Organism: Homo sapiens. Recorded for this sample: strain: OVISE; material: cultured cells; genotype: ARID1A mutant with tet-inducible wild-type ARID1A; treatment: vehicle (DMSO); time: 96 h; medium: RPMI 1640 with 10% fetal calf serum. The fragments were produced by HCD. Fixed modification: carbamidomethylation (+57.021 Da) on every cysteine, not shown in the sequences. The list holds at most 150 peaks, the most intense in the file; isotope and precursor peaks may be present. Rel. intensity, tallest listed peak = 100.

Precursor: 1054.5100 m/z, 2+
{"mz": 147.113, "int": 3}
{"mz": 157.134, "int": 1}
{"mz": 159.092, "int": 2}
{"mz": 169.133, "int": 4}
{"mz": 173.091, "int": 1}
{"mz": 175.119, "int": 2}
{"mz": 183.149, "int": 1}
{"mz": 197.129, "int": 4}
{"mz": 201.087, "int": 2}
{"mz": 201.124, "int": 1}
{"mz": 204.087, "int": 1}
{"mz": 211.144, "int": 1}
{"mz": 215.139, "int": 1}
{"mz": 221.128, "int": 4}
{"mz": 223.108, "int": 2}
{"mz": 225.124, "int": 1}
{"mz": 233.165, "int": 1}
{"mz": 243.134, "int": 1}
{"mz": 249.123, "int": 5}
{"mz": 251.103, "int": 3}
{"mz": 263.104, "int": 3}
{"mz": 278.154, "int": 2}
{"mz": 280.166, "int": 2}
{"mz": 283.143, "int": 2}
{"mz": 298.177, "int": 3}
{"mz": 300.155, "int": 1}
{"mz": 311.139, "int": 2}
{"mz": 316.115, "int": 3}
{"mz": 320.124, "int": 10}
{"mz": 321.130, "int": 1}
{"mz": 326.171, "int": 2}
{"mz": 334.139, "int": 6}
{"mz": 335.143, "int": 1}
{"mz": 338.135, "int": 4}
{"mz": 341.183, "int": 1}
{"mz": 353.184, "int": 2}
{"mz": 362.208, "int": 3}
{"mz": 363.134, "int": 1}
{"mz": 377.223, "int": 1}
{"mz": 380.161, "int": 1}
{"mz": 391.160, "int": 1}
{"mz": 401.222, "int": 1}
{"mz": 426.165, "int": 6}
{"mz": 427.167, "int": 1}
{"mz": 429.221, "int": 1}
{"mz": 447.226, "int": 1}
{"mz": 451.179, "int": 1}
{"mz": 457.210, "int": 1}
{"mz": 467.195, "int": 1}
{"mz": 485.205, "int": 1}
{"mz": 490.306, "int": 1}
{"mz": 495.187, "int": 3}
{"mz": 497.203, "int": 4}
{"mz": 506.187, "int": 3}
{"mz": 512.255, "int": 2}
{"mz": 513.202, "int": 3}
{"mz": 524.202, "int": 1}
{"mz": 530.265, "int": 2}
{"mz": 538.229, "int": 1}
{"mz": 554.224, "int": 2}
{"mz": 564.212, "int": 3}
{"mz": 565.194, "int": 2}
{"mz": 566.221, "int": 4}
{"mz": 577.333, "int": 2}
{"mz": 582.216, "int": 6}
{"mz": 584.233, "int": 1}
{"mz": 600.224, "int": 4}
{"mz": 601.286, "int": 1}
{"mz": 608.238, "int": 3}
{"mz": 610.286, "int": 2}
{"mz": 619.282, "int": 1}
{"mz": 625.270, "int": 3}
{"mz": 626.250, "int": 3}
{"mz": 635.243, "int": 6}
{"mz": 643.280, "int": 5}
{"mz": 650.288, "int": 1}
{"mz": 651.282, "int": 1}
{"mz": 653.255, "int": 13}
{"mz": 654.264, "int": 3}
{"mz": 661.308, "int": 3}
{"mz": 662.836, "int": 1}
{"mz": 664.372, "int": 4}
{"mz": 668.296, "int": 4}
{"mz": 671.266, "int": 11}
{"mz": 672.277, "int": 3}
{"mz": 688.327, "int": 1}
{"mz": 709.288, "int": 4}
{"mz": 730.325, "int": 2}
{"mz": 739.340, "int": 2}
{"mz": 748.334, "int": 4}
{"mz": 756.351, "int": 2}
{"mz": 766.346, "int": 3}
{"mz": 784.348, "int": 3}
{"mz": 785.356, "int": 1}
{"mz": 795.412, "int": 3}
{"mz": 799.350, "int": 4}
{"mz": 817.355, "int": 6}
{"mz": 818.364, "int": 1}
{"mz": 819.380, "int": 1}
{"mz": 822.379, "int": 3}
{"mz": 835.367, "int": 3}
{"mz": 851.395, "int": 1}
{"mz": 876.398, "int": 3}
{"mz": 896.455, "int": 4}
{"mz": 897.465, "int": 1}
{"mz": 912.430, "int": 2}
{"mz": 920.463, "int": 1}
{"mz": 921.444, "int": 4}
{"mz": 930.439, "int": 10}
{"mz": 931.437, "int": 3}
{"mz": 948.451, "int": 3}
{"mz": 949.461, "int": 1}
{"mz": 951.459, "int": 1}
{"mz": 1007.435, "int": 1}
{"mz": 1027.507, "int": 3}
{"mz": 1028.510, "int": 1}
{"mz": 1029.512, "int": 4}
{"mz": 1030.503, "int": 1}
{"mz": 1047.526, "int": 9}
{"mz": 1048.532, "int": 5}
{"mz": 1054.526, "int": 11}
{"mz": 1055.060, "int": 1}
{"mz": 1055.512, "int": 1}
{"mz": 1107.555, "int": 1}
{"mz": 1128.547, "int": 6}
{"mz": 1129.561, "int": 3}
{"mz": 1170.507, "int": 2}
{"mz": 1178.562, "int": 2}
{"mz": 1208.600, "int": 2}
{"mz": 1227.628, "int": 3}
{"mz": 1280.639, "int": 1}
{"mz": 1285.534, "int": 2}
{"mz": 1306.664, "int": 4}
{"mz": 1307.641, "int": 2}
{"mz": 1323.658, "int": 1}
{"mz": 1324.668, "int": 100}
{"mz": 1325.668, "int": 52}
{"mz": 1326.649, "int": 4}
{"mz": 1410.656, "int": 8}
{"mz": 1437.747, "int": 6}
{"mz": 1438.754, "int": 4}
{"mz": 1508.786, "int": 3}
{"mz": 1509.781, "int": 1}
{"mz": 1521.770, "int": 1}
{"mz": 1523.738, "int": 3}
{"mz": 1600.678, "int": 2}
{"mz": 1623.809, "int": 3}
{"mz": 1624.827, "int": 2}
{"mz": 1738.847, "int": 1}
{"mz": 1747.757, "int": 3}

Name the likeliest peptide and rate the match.
SSYFDAIPVTMTMSSIVMK (0.99)

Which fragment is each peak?
147.113: y1
278.154: y2
377.223: y3
490.306: y4
577.333: y5
664.372: y6
795.412: y7
896.455: y8
1027.507: y9
1128.547: y10
1227.628: y11
1324.668: y12
662.836: y12^2
1437.747: y13
1508.786: y14
1623.809: y15
338.135: b3
485.205: b4
600.224: b5
671.266: b6
784.348: b7
1306.664: y12-H2O
1307.641: y12-NH3
320.124: b3-H2O
467.195: b4-H2O
582.216: b5-H2O
653.255: b6-H2O
766.346: b7-H2O
1600.678: b15-H2O
457.210: a4
169.133: PV-CO internal
183.149: IP-CO internal
197.129: PV internal
201.124: VT internal
211.144: IP internal
223.108: SY-CO internal
251.103: SY internal
263.104: FD internal
280.166: PVT-H2O internal
283.143: YF-CO internal
298.177: PVT internal
300.155: DAI internal
311.139: YF internal
334.139: FDA internal
426.165: YFD internal
447.226: FDAI internal
497.203: YFDA internal
513.202: SYFD internal
530.265: PVTMT internal
661.308: PVTMTM internal
321.130: b3-H2O isotope
335.143: FDA internal isotope
427.167: YFD internal isotope
654.264: b6-H2O isotope
785.356: b7 isotope
897.465: y8 isotope
1028.510: y9 isotope
1325.668: y12 isotope
1438.754: y13 isotope
1509.781: y14 isotope

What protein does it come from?
Lysophosphatidylcholine acyltransferase 1 (LPCAT1, Q8NF37), residues 136 to 154.

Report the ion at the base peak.
The ion y12 accounts for m/z 1324.668: the last 12 residues (PVTMTMSSIVMK), charge 1+.